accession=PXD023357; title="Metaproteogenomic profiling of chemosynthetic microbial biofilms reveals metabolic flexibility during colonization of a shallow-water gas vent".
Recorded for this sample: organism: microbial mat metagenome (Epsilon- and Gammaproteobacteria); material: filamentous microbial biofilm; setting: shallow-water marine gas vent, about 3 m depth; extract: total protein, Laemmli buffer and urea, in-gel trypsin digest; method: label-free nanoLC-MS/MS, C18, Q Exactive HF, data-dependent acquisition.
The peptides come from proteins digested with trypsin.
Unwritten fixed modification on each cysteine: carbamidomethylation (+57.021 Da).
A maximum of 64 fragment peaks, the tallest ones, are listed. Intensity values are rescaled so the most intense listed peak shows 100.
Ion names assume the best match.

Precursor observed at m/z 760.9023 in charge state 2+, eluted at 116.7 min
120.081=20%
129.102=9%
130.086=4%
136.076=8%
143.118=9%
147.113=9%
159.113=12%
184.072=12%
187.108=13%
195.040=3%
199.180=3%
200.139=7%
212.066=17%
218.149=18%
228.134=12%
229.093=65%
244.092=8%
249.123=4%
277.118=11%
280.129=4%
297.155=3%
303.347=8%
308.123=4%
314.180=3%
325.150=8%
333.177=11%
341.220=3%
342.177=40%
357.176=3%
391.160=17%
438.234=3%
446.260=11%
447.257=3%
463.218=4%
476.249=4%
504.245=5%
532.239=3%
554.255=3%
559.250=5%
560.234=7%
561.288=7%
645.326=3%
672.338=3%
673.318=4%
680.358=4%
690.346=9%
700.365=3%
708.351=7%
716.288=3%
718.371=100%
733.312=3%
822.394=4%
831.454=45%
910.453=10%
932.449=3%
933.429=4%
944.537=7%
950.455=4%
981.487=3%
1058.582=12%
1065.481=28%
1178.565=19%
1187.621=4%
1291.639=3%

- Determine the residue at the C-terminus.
  Lysine, symbol K.

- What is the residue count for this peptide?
  Residue count: 15.

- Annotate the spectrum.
  y1 +K at 147.113 | y2 +A at 218.149 | y5 +TGA at 447.257 | y8 +PSS at 718.371 | y9 +I at 831.454 | y10 +I at 944.537 | y11 +N at 1058.582 | y12 +E at 1187.621 | b2 +SV at 187.108 | b4 +FE at 463.218 | b6 +NI at 690.346 | y1-H2O at 129.102 | y1-NH3 at 130.086 | y2-H2O at 200.139 | y8-H2O at 700.365 | b5-H2O at 559.250 | b5-NH3 at 560.234 | b6-H2O at 672.338 | b6-NH3 at 673.318 | a2 at 159.113 | int. NI at 228.134 | int. EN at 244.092 | int. FE-CO at 249.123 | int. FE at 277.118 | int. NII at 341.220 | int. ENI at 357.176 | int. FEN at 391.160 | int. FENI at 504.245 | immonium F at 120.081

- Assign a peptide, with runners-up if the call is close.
  - SVFENIIPSSTGAAK 99%

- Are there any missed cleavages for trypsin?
  It has none.

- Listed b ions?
  b2, b4 and b6.

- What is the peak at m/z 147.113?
  m/z 147.113 is identified as y1, representing the last residue (K), charge 1+.

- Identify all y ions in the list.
  y1, y2, y5, y8, y9, y10, y11 and y12.